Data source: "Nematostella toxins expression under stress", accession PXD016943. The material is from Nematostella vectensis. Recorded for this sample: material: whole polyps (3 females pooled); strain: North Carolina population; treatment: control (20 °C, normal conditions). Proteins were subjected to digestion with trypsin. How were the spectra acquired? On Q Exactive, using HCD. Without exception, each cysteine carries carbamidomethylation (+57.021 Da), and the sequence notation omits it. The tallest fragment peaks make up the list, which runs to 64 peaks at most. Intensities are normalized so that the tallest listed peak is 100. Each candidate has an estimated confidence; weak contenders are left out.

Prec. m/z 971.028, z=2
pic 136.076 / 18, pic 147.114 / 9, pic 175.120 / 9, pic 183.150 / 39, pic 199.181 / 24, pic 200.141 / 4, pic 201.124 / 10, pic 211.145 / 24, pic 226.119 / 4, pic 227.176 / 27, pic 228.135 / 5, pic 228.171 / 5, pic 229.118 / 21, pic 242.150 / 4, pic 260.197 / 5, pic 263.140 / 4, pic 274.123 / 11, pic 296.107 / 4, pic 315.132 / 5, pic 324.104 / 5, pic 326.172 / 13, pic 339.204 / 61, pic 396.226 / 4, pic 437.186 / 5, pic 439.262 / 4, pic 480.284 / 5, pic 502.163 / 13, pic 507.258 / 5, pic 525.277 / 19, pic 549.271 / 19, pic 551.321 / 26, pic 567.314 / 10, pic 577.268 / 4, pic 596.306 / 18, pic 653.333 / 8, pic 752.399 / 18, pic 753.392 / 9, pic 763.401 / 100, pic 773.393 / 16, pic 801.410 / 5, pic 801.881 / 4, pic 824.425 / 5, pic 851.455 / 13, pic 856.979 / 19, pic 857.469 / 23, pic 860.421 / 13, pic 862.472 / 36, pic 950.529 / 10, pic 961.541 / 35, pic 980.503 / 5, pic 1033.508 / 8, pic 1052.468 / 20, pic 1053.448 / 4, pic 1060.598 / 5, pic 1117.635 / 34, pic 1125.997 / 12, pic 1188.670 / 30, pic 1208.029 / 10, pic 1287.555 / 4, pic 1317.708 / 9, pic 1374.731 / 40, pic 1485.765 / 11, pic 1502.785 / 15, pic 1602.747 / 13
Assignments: 763.40 y7, 339.20 int(PIQ), 1374.73 y14, 183.15 int(PI-CO), 862.47 y8, 961.54 y9, 1117.64 y11, 1188.67 y12, 551.32 y5, 211.15 int(PI), 229.12 b2, 856.98 y17++, 136.08 Imm-Y, 596.31 int(PIQGEA), 1502.79 y15, 326.17 b3, 1485.77 y15-NH3, 567.31 b5, 201.12 a2, 753.39 b7, 1317.71 y13, 147.11 y1, 980.50 b10, 1060.60 y10, 315.13 int(QGE), 824.43 b8, 260.20 y2, 480.28 y4, 228.14 int(AGV), 242.15 int(IQ), 396.23 int(PIQG), 439.26 b4
Peptide candidates:
1. VEPIQGEAGVVVPDAGYLK	0.99
Elemental formula: C88H141N21O28
Monoisotopic mass: 1940.0255 Da
Bonds covered: 15 of 18
Source protein: Ornithine aminotransferase (NEMVEDRAFT_v1g159041, A7RIC3)
Location: 220-238
Species: Nematostella vectensis
Observed mass: 1940.041 Da
Cleavage: one end was not made by the enzyme
Residues whose order the peaks leave open: V1-E2, P13-D14, G16-Y17